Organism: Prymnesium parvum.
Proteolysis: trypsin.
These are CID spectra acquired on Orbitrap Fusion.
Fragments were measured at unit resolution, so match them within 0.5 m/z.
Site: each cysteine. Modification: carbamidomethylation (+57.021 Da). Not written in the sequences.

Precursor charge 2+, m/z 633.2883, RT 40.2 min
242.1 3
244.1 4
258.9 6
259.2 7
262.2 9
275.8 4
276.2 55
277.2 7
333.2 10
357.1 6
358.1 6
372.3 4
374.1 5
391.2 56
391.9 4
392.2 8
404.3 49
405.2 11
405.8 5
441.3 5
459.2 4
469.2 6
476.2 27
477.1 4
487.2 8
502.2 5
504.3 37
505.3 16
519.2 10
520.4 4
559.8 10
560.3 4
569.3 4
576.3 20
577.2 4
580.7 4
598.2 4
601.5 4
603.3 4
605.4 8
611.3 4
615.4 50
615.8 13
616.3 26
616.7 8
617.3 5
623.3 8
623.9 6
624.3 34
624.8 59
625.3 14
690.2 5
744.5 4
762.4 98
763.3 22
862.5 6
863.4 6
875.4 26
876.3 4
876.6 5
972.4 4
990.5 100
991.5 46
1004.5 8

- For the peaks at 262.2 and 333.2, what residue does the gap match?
  Measured gap 71.0 versus residue mass 71.0: a match to alanine (A).

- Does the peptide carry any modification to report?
  No, none.

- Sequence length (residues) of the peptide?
  The peptide has 12 residues.

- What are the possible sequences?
  FQDIEGGDAASR, near certain

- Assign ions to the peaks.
  262.2: y2 +SR | 333.2: y3 +A | 404.3: y4 +A | 519.2: y5 +D | 576.3: y6 +G | 762.4: y8 +EG | 875.4: y9 +I | 990.5: y10 +D | 559.8: y11 2+ +Q | 276.2: b2 +FQ | 391.2: b3 +D | 504.3: b4 +I | 862.5: b8 | 1004.5: b10 +AA | 244.1: y2-H2O | 972.4: y10-H2O | 259.2: b2-NH3 | 374.1: b3-NH3 | 487.2: b4-NH3 | 476.2: a4 | 605.4: a5 | 615.4: b5-H2O or y7-H2O | 624.3: prec-H2O 2+ | 405.2: y4 isotope | 505.3: b4 isotope | 520.4: y5 isotope | 577.2: y6 isotope | 763.3: y8 isotope | 876.3: y9 isotope | 991.5: y10 isotope